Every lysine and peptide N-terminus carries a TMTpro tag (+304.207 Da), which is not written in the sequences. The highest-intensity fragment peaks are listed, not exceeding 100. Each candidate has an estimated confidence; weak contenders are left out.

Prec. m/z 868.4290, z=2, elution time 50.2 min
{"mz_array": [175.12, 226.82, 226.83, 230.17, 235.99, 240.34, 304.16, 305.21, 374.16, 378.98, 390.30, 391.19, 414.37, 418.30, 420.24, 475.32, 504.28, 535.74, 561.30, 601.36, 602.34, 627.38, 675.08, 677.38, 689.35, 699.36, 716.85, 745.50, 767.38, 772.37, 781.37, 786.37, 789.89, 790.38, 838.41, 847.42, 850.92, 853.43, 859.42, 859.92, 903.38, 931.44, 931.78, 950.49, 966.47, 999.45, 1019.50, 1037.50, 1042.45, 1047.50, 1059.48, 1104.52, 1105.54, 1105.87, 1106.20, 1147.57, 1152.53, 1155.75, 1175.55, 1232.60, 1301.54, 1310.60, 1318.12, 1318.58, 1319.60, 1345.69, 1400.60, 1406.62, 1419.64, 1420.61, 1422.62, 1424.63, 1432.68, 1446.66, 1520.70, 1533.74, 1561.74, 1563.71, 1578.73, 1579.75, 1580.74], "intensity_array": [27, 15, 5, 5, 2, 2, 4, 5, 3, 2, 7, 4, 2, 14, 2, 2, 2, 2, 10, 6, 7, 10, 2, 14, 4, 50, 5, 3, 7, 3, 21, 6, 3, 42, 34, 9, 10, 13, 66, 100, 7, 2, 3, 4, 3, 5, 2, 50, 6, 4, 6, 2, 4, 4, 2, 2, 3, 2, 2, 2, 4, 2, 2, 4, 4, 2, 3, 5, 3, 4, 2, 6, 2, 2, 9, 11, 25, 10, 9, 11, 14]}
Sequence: IGSDAYNQGLSER + a sodium ion in place of a proton (+21.982 Da) (site open)
Reliability: probable
Precursor neutral mass: 1734.843 Da
Assigned peaks: [(175.12, "y1"), (304.16, "y2"), (305.21, "tag ion"), (374.16, "y3-NH3"), (390.30, "a1"), (391.19, "y3"), (418.30, "b1"), (475.32, "b2"), (504.28, "y4"), (561.30, "y5"), (689.35, "y6"), (699.36, "b4"), (786.37, "y7-NH3"), (859.42, "p-H2O²⁺"), (859.92, "p-NH3²⁺"), (966.47, "y8"), (1019.50, "y9-H2O"), (1037.50, "y9"), (1047.50, "b7"), (1147.57, "a8"), (1175.55, "b8"), (1232.60, "b9"), (1301.54, "y12-NH3"), (1318.58, "y12"), (1345.69, "b10"), (1432.68, "b11"), (1533.74, "a12"), (1561.74, "b12")]

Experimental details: Digestion: trypsin. The instrument in this experiment was Orbitrap Fusion Lumos.